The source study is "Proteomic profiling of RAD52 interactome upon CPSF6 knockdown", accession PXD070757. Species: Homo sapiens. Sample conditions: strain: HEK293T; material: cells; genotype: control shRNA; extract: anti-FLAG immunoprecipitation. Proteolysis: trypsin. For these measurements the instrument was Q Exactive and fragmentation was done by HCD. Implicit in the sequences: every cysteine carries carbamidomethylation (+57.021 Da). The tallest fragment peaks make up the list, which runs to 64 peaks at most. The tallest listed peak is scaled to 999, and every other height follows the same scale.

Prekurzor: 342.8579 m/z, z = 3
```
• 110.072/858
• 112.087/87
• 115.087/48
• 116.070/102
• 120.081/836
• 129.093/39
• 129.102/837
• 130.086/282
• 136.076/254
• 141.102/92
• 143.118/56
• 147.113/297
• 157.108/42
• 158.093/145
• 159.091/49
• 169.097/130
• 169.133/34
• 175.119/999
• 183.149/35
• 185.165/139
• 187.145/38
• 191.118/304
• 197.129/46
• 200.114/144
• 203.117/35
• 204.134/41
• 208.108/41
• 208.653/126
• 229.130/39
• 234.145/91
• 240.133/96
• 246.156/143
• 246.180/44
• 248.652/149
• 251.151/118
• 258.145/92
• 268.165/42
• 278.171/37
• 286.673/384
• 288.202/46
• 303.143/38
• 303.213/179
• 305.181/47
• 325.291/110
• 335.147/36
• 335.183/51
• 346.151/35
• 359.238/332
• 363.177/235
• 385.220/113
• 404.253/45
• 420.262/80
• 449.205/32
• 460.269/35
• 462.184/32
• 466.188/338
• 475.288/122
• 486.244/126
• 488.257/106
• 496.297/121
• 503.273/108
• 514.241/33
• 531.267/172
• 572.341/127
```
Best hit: (carb)-RYPAHLAR 0.70; or something else 0.30
Neutral mass: 1025.552 Da
Matched peaks: 110.072 Imm-H, 112.087 Imm-R-17, 136.076 Imm-Y, 157.108 y1-18, 158.093 y1-17, 175.119 y1, 200.114 b1, 229.130 y2-17, 246.156 y2, 248.652 y4(2+), 335.183 a2, 346.151 b2-17, 359.238 y3, 363.177 b2, 496.297 y4, 503.273 a4, 514.241 b4-17, 531.267 b4